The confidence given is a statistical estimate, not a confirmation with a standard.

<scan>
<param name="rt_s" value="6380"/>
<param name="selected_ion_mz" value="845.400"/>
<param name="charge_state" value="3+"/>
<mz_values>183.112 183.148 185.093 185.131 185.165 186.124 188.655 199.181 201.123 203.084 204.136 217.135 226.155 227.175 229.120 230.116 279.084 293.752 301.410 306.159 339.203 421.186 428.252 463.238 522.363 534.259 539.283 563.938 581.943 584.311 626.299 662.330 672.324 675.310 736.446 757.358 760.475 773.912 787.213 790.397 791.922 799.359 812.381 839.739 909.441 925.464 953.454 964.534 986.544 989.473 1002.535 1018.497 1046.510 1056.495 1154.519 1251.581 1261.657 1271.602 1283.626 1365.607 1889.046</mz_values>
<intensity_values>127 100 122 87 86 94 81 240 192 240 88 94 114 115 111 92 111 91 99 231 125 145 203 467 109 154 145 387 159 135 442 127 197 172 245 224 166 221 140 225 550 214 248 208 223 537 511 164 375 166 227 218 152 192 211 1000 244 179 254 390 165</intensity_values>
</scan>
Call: MM[+15.9949]PKPPNLIMNPSNYQQIDMR
Reliability: toss-up, 50%
Runners-up: M[+15.9949]MPKPPNLIMNPSNYQQIDMR (toss-up, 40%)
The peaks do not settle the modification site.
Organism: Homo sapiens
Annotation (first sequence): y10 at 1251.581, b8 at 925.464, y7 at 953.454, b8^2 at 463.238, y10^2 at 626.299, y11 at 1365.607, b11 at 1283.626, b7 at 812.381, internal LI-CO at 199.181, y2 at 306.159, y6 at 790.397, y9 at 1154.519, parent-NH3^3 at 839.739, internal ID-CO at 201.123, y8^2 at 534.259, y3 at 421.186, y5 at 662.330, internal PS at 185.093, internal LI at 227.175, internal PK at 226.155, internal ID at 229.120, b2 at 279.084

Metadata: organism=Homo sapiens. The sample: run type: fraction series; material: cell lysate tryptic digest; method: 2D SCX-RP UHPLC-MS/MS, long gradients; fraction: SCX 500 mM salt step. These are HCD spectra.